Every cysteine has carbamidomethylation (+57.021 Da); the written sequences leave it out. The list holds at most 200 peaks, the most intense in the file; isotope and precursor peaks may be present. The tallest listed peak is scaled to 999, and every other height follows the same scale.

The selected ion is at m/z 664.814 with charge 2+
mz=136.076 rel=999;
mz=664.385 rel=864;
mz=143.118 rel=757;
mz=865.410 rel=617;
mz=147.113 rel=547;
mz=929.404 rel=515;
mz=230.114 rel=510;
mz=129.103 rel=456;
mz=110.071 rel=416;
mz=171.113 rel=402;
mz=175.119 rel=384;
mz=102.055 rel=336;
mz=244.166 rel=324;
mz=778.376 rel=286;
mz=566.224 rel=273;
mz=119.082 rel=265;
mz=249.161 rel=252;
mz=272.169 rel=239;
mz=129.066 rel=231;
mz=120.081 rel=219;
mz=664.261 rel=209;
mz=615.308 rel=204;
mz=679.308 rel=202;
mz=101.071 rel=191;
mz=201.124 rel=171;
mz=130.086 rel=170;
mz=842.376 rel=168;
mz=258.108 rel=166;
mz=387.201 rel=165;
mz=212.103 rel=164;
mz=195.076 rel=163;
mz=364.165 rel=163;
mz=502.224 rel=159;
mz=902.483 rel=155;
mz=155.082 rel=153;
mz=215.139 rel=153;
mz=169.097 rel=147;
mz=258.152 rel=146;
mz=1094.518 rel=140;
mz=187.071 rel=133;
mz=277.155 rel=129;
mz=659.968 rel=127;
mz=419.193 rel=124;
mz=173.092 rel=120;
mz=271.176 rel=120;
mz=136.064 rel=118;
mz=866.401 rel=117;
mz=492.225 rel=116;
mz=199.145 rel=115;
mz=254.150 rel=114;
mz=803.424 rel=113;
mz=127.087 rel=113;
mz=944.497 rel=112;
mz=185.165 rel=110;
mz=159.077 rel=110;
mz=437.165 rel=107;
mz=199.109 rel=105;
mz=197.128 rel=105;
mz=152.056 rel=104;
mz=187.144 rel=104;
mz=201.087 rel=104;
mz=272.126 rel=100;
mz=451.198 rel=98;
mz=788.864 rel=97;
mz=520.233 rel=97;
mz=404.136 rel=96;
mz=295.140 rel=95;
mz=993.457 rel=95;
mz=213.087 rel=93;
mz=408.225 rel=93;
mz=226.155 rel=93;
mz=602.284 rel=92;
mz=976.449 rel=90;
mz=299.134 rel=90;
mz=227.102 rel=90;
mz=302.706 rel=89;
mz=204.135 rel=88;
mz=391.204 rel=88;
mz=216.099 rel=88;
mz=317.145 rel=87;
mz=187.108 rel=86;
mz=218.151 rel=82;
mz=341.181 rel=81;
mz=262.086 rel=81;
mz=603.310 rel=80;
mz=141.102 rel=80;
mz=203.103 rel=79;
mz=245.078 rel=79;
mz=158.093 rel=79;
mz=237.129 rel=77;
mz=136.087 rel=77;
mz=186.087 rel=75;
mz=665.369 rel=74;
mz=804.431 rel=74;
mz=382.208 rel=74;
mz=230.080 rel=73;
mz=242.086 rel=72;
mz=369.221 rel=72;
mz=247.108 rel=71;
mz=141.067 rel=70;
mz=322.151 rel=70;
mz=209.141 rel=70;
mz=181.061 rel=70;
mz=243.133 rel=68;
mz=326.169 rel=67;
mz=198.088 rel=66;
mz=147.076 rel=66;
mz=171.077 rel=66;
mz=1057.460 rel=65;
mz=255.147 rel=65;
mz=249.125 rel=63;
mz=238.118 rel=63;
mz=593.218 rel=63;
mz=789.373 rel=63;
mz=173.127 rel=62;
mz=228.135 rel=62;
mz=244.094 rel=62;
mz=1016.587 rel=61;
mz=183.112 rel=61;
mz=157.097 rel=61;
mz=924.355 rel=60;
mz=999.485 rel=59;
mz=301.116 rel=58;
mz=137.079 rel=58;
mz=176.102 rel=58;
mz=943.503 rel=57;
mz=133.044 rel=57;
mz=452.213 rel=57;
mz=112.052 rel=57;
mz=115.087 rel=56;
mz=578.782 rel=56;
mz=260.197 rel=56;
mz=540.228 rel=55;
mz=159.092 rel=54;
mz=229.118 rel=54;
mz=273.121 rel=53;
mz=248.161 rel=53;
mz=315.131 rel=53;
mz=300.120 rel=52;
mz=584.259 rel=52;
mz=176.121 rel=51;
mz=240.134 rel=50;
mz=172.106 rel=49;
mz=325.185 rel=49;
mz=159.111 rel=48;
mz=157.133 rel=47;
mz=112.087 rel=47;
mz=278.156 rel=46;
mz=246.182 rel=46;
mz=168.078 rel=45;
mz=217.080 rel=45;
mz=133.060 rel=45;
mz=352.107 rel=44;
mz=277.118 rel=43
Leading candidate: GITQSYIDEM(+15.99)R, 99%
Theoretical neutral mass: 1327.6078 Da
Intensity explained: 34%
Cleavages seen: 9 of 10
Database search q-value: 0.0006
From protein: ANK_REP_REGION domain-containing protein (gfi-2, Q95ZS1)
Position in protein: 180-190
Precursor neutral mass: 1327.613 Da
Residues whose order the peaks leave open: G1-I2
Peaks accounted for:
101.071: immonium Q
102.055: immonium E
112.087: immonium R-NH3
136.076: immonium Y
137.079: immonium Y+i
143.118: a2
158.093: y1-NH3
171.113: b2
175.119: y1
176.121: y1+i
244.166: a3
254.150: b3-H2O
299.134: TQS-H2O internal
317.145: TQS internal
322.151: y2
382.208: b4-H2O
387.201: y3-CH4SO
451.198: y3
502.224: y4-CH4SO
520.233: y8-H2O²⁺
566.224: y4
615.308: y5-CH4SO
679.308: y5
778.376: y6-CH4SO
842.376: y6
865.410: y7-CH4SO
929.404: y7
993.457: y8-CH4SO
1057.460: y8
1094.518: y9-CH4SO

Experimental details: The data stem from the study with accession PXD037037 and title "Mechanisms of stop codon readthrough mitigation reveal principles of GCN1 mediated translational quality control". Organisms in this study: Caenorhabditis elegans and Homo sapiens. Digestion enzyme: trypsin. Spectra were acquired by HCD fragmentation; the instrument was Q Exactive HF.